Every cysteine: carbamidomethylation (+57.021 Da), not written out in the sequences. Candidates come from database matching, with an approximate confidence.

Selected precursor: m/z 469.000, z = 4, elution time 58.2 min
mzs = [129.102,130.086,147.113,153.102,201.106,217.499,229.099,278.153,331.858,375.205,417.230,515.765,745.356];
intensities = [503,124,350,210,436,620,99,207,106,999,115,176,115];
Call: IPDKMKDAMLNQIPMK
ID confidence: fairly high
Alternative assignments: none
Elemental formula: C81H141N21O23S3; Calculated mass: 1871.9671 Da; Explained intensity: 71%; Bond coverage: 4 of 15; Order not fixed by the main ion series: I1-M9, L10-I13
Ion assignments: 129.102 y1-18, 130.086 y1-17, 147.113 y1, 201.106 PM-28 internal, 229.099 PM internal, 278.153 y2, 375.205 y3, 515.765 b9^2

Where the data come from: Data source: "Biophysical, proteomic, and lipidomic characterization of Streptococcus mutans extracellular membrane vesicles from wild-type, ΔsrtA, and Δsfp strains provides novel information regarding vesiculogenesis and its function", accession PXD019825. Sampled organism(s): Streptococcus mutans serotype C. Recorded for this sample: material: cytoplasmic membrane; medium: Terleckyj defined medium; genotype: srtA deletion. Proteins were subjected to digestion with trypsin. Note that the instrument was Q Exactive HF.